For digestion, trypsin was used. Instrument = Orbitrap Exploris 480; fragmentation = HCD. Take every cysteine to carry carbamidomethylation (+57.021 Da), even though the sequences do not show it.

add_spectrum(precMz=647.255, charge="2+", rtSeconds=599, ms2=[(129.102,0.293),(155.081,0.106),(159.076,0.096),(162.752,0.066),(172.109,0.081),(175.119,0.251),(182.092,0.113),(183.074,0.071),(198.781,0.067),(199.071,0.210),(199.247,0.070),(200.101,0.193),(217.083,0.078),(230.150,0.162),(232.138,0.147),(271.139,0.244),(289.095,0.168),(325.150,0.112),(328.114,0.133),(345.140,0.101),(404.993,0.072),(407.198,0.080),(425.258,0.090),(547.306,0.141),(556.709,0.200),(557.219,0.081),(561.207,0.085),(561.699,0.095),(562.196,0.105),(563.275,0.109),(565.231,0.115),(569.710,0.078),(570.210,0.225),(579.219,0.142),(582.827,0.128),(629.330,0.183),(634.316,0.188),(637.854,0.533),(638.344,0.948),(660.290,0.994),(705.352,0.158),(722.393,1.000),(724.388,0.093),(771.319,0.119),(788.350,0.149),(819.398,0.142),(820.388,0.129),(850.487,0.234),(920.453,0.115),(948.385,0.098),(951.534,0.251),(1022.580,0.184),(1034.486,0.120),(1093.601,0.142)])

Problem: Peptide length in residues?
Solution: Residue count: 11.

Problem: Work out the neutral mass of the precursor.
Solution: 1292.495 Da, where the mass equals 2 times (m/z − 1.00728).

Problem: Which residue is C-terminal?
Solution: It is arginine (R).

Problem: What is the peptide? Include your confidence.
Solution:
1) ESECQPTDDGR, 0.99

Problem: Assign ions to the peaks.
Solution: 660.290 y6, 175.119 y1, 199.071 b2-H2O, 788.350 y7, 232.138 y2, 328.114 b3-H2O, 771.319 y7-NH3, 948.385 y8, 217.083 b2

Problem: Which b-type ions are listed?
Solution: b2.

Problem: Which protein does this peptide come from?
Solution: Secreted protein (CELE_T02E9.5, Q9U382), residues 72 to 82.